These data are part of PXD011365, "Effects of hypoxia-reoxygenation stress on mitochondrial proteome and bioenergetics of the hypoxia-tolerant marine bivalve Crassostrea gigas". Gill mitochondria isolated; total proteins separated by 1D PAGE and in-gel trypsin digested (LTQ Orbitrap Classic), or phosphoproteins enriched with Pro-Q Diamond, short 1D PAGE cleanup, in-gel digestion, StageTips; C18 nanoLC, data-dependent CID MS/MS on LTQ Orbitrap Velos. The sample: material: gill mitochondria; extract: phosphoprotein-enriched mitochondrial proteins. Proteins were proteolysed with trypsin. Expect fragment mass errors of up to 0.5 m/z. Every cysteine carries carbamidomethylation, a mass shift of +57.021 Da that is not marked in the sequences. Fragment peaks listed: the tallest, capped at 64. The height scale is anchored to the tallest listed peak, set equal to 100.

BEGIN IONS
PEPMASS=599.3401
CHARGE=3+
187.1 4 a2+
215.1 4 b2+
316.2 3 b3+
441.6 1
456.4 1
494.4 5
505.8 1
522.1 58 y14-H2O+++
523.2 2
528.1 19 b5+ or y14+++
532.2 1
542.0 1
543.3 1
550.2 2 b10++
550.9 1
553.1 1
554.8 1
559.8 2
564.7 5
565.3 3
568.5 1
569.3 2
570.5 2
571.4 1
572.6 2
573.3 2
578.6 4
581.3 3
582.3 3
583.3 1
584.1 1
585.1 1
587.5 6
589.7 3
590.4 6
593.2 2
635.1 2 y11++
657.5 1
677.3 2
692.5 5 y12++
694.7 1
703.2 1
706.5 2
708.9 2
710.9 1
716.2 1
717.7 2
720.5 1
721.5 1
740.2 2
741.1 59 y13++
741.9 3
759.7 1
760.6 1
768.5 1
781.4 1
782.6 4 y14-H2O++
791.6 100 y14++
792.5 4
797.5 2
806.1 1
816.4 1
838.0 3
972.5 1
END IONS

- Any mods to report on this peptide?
  None to report.

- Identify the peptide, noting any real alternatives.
  TLTPDEEEAIKIPVIK
Assignment confidence: 99%
Competing matches: nothing close

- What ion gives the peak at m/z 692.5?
  Assignment for m/z 692.5: y12++, i.e. the last 12 residues (DEEEAIKIPVIK), charge 2+.

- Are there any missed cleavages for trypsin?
  Cleavage did not occur after K11; the total is 1.

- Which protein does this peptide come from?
  methylcrotonoyl-CoA carboxylase (A0A8W8NWY2), residues 498 to 513; it is shared, with other genes numbering 4.

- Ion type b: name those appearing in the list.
  b2, b3 and b10.